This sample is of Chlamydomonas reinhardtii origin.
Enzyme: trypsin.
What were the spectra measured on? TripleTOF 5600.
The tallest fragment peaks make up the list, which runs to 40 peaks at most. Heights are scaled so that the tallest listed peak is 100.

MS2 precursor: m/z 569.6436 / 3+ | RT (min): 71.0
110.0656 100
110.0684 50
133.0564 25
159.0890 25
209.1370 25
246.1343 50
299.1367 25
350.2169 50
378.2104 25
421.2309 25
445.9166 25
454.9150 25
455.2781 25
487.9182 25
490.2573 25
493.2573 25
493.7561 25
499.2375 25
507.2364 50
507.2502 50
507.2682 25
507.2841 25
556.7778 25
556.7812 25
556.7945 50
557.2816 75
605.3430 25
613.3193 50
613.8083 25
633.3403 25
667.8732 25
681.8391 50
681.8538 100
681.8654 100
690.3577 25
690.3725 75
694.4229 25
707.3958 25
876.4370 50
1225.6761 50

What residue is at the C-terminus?
Asparagine (N)

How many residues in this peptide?
Residues: 14.

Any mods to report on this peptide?
None to report.

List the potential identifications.
RYEALGWHVIHVIN 0.99

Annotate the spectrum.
[(681.85, "b11^2"), (110.07, "imm H"), (350.22, "int(HVI)"), (507.25, "b8^2"), (613.32, "b10^2"), (876.44, "b7"), (159.09, "imm W"), (556.78, "b9^2"), (605.34, "a5"), (633.34, "b5"), (690.36, "b6"), (694.42, "y6")]

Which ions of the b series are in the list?
b5, b6, b7, b8, b9, b10 and b11.

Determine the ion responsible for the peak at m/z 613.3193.
At m/z 613.3193: b10^2, corresponding to the first 10 residues (RYEALGWHVI), charge 2+.

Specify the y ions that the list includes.
y6.